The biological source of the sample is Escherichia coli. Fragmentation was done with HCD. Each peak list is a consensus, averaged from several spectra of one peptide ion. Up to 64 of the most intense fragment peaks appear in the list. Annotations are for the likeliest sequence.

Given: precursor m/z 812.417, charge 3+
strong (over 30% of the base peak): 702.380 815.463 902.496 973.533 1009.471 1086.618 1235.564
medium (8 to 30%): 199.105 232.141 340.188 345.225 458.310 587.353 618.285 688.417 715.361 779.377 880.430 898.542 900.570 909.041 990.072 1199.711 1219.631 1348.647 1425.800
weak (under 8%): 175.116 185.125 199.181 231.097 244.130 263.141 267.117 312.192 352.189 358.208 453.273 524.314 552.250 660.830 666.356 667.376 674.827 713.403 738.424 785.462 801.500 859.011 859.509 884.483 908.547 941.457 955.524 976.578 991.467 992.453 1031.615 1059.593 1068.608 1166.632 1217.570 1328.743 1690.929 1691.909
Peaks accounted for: {"y2": 232.141, "y3": 345.225, "y4": 458.310, "y5": 587.353, "y6": 702.380, "y7": 815.463, "y8": 902.496, "y9": 973.533, "y10": 1086.618, "y11": 1199.711, "y12": 1328.743, "y13": 1425.800, "y13^2": 713.403, "b4": 552.250, "y8-H2O": 884.483, "y9-H2O": 955.524, "y10-H2O": 1068.608, "a2": 267.117, "int(LA)": 185.125, "int(TE)": 231.097, "int(PEI)": 340.188, "int(PEIL)": 453.273, "int(PEILA)": 524.314}
Likeliest peptide: MYKEN(+0.98)ITEPEILASLDELIGR
Match confidence: 99%
Mods: deamidation on N5
Chemical formula: C107H175N25O37S